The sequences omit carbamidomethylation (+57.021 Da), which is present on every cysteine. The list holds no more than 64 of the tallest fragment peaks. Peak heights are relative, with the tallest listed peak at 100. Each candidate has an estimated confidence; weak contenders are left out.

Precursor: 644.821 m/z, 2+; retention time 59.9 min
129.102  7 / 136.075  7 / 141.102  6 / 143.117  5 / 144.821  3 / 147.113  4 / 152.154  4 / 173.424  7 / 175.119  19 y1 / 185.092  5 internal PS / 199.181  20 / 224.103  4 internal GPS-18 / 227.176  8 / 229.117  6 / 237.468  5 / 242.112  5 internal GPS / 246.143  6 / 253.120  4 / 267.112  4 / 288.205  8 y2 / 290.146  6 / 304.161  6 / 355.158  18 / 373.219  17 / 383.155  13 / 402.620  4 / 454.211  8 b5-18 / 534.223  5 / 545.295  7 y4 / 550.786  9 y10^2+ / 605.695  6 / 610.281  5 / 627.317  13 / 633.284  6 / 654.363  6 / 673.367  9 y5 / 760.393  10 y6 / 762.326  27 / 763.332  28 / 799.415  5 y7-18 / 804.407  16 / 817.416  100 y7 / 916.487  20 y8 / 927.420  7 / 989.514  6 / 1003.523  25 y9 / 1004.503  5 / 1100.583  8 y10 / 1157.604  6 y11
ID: MGPSVGSQQELR, 0.99
Modified residues: none; Monoisotopic mass: 1287.6241 Da; Intensity explained: 46%; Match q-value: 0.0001; Protein: Mitotic checkpoint serine/threonine-protein kinase BUB1 (BUB1, O43683); Species: Homo sapiens; Neutral mass: 1287.627 Da

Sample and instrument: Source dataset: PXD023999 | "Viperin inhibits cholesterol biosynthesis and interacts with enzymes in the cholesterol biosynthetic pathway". The sample analysed here came from Homo sapiens. The study asks how the antiviral protein viperin affects cholesterol biosynthesis and which proteins it binds. FLAG-tagged viperin or empty vector was expressed in HEK293T cells, and anti-FLAG immunoprecipitates were analysed by label-free proteomics in triplicate to define the viperin interactome. Sample conditions: strain: HEK293T; material: cells; genotype: 3x-FLAG-viperin overexpression; treatment: anti-FLAG pull-down; extract: anti-FLAG immunoprecipitation. Proteins were proteolysed with trypsin. Mass spectrometer: Orbitrap Fusion. Fragmentation method: HCD.